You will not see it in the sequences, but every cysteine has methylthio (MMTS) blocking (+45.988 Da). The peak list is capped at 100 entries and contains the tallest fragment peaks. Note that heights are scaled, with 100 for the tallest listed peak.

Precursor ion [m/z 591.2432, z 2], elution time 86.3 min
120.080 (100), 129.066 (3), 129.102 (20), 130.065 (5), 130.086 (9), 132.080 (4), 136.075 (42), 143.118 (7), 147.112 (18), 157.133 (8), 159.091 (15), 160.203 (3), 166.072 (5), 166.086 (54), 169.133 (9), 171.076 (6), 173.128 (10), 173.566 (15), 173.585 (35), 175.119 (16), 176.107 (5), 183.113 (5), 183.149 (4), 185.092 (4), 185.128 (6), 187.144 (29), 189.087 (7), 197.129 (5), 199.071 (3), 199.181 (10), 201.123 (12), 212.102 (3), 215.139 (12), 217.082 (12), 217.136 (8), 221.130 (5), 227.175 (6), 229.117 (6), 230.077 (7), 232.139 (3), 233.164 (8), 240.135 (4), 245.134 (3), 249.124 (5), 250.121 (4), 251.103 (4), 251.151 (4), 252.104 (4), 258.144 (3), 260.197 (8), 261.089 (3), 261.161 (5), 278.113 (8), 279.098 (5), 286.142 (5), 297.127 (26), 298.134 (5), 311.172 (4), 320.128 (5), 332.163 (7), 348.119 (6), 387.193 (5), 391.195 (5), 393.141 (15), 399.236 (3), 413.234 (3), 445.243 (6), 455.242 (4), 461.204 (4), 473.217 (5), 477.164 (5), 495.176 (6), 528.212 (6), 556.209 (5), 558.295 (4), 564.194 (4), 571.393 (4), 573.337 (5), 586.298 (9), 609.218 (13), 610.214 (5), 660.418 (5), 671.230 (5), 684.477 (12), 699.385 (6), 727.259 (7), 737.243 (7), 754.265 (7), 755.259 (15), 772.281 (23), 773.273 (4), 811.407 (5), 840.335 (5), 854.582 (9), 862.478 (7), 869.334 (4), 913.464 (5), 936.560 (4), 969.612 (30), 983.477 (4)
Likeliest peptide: TDYDNYIMF, firm
Molecular formula: C54H72N10O18S
Calculated mass: 1180.4747 Da
Error: -2.4 ppm
Explained intensity: 36%
Neutral mass: 1180.472 Da
Cleavage: one end was not made by the enzyme
Residues the ladder does not order: T1-D2, Y3-D4
Fragment ions:
m/z 120.08: Imm-F
m/z 136.08: Imm-Y
m/z 166.09: y1
m/z 189.09: a2
m/z 199.07: b2-H2O
m/z 217.08: b2
m/z 297.13: y2
m/z 391.20: int NYI
m/z 393.14: int YDN
m/z 477.16: b4-H2O
m/z 495.18: b4
m/z 556.21: int YDNY
m/z 609.22: b5
m/z 754.27: b6-H2O
m/z 755.26: b6-NH3
m/z 772.28: b6

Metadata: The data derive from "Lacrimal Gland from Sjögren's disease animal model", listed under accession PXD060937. Organism: Mus musculus. Sample conditions: material: lacrimal gland; strain: BALB/c; health: healthy control; time: 38 weeks of age; extract: urea lysate, S-Trap tryptic digest. Protease used: trypsin. Fragmentation by HCD; spectra measured on Orbitrap Fusion ETD.